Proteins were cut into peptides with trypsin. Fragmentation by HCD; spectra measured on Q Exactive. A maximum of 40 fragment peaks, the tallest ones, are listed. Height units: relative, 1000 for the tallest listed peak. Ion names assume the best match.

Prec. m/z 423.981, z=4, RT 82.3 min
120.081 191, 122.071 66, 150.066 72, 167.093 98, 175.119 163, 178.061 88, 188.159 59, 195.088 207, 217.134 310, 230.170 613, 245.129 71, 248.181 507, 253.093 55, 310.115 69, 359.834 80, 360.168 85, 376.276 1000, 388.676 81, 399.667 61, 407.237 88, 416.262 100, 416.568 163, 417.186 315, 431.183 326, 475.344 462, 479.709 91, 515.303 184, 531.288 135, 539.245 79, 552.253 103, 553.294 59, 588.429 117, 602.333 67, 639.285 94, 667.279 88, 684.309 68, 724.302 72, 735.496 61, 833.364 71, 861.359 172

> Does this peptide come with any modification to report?
Reportable modification: yes; a TMT 6/10/11-plex tag on K12.

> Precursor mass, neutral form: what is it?
By the relation M = (m/z − 1.00728) × 4, M is 1691.895 Da.

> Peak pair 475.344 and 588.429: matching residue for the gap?
The distance between the peaks is 113.085, which fits the residue mass of leucine or isoleucine (L/I), 113.084.

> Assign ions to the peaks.
- 376.276: y1 +K(tmt)
- 475.344: y2 +V
- 588.429: y3 +L
- 735.496: y4 +F
- 195.088: b2 +GH
- 310.115: b3 +D
- 724.302: b6 +ERE
- 861.359: b7 +H
- 431.183: b7++
- 479.709: b8++ +P
- 167.093: a2
- 833.364: a7
- 217.134: internal PF-CO
- 245.129: internal PF
- 253.093: internal HD
- 552.253: internal EREH
- 120.081: immonium F
- 230.170: cleaved tag

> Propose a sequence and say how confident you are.
GHDEREHPFLVK(tmt) (prob. 99%)

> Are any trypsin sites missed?
1 found, after R5.